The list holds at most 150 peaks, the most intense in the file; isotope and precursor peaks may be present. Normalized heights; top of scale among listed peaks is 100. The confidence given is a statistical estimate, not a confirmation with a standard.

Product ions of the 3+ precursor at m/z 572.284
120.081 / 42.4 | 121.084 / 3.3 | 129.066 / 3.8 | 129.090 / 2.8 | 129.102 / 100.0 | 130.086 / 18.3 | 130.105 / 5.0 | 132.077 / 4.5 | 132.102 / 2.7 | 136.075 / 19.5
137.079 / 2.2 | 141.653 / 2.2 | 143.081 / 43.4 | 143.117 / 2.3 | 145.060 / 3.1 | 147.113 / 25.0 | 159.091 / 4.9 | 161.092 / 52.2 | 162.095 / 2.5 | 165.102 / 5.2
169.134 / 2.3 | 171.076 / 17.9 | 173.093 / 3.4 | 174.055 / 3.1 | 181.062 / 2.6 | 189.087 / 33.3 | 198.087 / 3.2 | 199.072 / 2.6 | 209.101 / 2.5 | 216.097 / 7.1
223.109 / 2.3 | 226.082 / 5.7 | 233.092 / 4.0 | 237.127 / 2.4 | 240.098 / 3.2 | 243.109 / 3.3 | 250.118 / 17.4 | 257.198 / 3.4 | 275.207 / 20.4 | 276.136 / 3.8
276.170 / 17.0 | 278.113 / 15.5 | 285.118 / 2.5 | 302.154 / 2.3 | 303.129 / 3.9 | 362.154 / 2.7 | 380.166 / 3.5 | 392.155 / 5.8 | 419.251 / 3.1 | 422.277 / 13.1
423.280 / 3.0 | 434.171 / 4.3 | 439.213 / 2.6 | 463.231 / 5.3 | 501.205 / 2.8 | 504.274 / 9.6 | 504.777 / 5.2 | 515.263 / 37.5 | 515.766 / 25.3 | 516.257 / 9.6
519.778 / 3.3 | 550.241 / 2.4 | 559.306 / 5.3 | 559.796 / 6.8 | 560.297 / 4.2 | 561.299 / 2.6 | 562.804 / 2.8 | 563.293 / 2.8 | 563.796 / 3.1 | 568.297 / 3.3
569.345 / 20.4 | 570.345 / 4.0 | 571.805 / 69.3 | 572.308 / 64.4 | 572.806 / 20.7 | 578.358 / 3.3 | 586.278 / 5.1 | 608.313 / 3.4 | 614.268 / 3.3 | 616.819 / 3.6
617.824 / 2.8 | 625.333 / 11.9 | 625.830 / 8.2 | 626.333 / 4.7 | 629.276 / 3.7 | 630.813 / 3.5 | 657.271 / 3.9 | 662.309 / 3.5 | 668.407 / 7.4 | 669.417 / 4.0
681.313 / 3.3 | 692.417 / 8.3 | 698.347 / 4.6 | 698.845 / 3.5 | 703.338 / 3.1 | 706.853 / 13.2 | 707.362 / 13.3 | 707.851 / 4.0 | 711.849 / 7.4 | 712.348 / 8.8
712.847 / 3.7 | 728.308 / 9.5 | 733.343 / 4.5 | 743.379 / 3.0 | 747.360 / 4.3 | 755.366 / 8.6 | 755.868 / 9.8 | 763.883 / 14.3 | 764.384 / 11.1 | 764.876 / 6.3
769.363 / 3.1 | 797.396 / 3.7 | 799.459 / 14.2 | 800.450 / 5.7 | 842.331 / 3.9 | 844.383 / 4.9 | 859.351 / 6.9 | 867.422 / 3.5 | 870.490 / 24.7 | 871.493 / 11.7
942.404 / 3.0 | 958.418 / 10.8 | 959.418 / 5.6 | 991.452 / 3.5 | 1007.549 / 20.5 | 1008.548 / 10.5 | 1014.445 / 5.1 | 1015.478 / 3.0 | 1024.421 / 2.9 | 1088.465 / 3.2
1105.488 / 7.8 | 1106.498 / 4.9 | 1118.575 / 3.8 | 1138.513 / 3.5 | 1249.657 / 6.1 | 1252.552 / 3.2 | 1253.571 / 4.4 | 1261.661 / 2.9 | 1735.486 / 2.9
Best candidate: STNYNQHAMVFFKK
Certainty: 99%
Chemical formula: C78H115N21O21S | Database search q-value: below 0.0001 | Termini: one end was not made by the enzyme
Peak labels: 120.081 is imm F, 121.084 is imm F 13C, 129.102 is y1-H2O, 130.086 is y1-NH3, 130.105 is y1-H2O 13C, 136.075 is imm Y, 137.079 is imm Y 13C, 147.113 is y1, 161.092 is a2, 162.095 is a2 13C, 171.076 is b2-H2O, 189.087 is b2, 198.087 is int. TN-H2O, 216.097 is int. TN, 243.109 is int. NQ, 250.118 is int. NY-CO, 257.198 is y2-H2O, 275.207 is y2, 276.170 is int. FK, 278.113 is int. NY, 285.118 is b3-H2O, 302.154 is int. AMV, 303.129 is b3, 380.166 is int. NQH, 392.155 is int. NYN, 422.277 is y3, 423.280 is y3 13C, 439.213 is int. HAMV, 504.274 is y8++, 504.777 is y8++ 13C, 559.796 is y9-NH3++, 560.297 is y9-NH3++ 13C, 568.297 is y9++, 569.345 is y4, 570.345 is y4 13C, 616.819 is y10-NH3++, 625.333 is y10++, 625.830 is y10++ 13C, 626.333 is y10++ 13C2, 668.407 is y5, 698.347 is y11-NH3++, 698.845 is y11-NH3++ 13C, 706.853 is y11++, 755.366 is y12-NH3++, 755.868 is y12-NH3++ 13C, 763.883 is y12++, 764.384 is y12++ 13C, 799.459 is y6, 870.490 is y7, 871.493 is y7 13C, 1007.549 is y8, 1008.548 is y8 13C, 1118.575 is y9-NH3, 1249.657 is y10

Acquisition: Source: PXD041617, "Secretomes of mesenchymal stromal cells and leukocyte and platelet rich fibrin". Biological source: Homo sapiens. Recorded for this sample: material: L-PRF conditioned medium; extract: conditioned medium, 3 kDa ultrafiltration. Protein cleavage by trypsin. Fragmentation: HCD; instrument: LTQ Orbitrap Elite.